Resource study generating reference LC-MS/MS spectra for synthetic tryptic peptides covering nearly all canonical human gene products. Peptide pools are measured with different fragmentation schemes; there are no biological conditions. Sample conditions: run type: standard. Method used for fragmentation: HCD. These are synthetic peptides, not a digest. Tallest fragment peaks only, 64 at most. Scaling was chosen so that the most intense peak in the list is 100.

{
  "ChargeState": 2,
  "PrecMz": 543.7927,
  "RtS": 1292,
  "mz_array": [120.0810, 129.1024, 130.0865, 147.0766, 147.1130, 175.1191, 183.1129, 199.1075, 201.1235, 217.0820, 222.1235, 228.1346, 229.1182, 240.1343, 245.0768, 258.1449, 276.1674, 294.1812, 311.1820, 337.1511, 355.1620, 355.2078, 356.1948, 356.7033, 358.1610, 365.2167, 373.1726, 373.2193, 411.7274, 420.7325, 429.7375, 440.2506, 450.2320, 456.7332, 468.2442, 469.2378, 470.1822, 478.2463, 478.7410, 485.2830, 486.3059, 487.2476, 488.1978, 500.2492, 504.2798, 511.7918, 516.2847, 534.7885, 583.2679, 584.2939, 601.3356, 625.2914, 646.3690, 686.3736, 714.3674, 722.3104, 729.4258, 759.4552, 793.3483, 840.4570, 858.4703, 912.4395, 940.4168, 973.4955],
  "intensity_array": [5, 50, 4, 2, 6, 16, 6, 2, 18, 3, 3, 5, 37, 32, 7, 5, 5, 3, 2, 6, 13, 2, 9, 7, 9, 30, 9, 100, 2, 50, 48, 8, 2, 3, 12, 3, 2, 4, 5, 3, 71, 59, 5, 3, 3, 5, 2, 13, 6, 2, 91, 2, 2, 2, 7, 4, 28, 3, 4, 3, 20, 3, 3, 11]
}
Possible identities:
  LDEKDIPTR | 99%
Elemental formula: C46H79N13O17; Mass error: -0.8 ppm; Precursor neutral mass: 1085.571 Da; Order taken from the database: none
Ions assigned: y1 = 175.12, internal PT = 199.11, a2 = 201.12, internal DE-CO = 217.08, b2 = 229.12, internal EK-H2O = 240.13, internal DE = 245.08, internal EK = 258.14, y2 = 276.17, internal DEK-H2O = 355.16, y3-H2O = 355.21, y3-NH3 = 356.19, y6-NH3++ = 356.70, b3 = 358.16, y6++ = 365.22, internal DEK = 373.17, y3 = 373.22, y7-H2O++ = 420.73, y7++ = 429.74, b8++ = 456.73, b4-H2O = 468.24, y8-H2O++ = 478.25, y8-NH3++ = 478.74, y4 = 486.31, y8++ = 487.25, internal DEKD = 488.20, p-H2O++ = 534.79, b5-H2O = 583.27, y5 = 601.34, a6 = 686.37, b6 = 714.37, y6 = 729.43, y7-H2O = 840.46, y7 = 858.47, y8 = 973.50